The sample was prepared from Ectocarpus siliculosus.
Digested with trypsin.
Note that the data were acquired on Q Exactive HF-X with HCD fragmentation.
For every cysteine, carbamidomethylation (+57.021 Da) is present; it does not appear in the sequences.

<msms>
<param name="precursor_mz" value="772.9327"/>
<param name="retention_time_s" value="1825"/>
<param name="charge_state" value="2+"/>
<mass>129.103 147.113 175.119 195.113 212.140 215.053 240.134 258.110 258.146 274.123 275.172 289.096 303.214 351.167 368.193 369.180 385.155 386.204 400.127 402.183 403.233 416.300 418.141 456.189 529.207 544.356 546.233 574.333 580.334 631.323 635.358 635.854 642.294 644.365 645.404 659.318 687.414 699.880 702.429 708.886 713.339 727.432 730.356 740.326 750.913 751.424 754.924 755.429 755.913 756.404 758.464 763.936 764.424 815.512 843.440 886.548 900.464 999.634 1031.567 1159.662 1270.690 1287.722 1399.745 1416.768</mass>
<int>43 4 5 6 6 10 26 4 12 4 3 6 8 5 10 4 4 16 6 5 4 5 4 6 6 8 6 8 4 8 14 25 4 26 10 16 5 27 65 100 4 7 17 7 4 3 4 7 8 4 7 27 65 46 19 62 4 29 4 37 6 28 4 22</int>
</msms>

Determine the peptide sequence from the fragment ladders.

Converting the precursor at m/z 772.9327 (2+) to neutral mass gives 1543.851 Da.

y-ion ladder, read starting at the C-terminus, from H2O plus a proton (19.018):
y1 147.113: +128.095 = K
y2 303.214: +156.101 = R
y3 416.300: +113.086 = L/I
y4 544.356: +128.056 = Q
y5 645.404: +101.048 = T
y6 702.429: +57.025 = G
y7 815.512: +113.083 = L/I
y8 886.548: +71.036 = A
y9 999.634: +113.086 = L/I
y10 1159.662: +160.028 = C(+57.02)
y11 1287.722: +128.060 = Q
y12 1416.768: +129.046 = E
MH+ minus the last y ion: 128.09 = K

b ions in order from the N-terminus, measured from a proton (1.007):
b2 258.146: +257.139 = a mass that would fit E + K, or R + T
b3 386.204: +128.058 = Q
b4 546.233: +160.029 = C(+57.02)
b5 659.318: +113.085 = L/I
b6 730.356: +71.038 = A
b7 843.440: +113.084 = L/I
b8 900.464: +57.024 = G

Record: peptide KEQCLALGTQLRK, matched; mass 1543.850 Da, calculated. Caveat: nothing in these steps tells L from I.

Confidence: 99%
Interpreted peaks: 129.103 y1-H2O+, 147.113 y1+, 240.134 b2-H2O+, 258.110 internal EQ, 258.146 b2+, 274.123 internal CL, 289.096 internal QC, 303.214 y2+, 368.193 b3-H2O+, 369.180 b3-NH3+, 386.204 b3+, 400.127 internal EQC-H2O, 402.183 internal QCL, 416.300 y3+, 418.141 internal EQC, 529.207 b4-NH3+, 544.356 y4+, 546.233 b4+, 580.334 y10++, 631.323 a5+, 635.358 y11-H2O++, 635.854 y11-NH3++, 642.294 b5-NH3+, 644.365 y11++, 645.404 y5+, 659.318 b5+, 699.880 b12++, 702.429 y6+, 708.886 y12++, 730.356 b6+, 764.424 precursor-NH3++, 815.512 y7+, 843.440 b7+, 886.548 y8+, 900.464 b8+, 999.634 y9+, 1159.662 y10+, 1270.690 y11-NH3+, 1287.722 y11+, 1399.745 y12-NH3+, 1416.768 y12+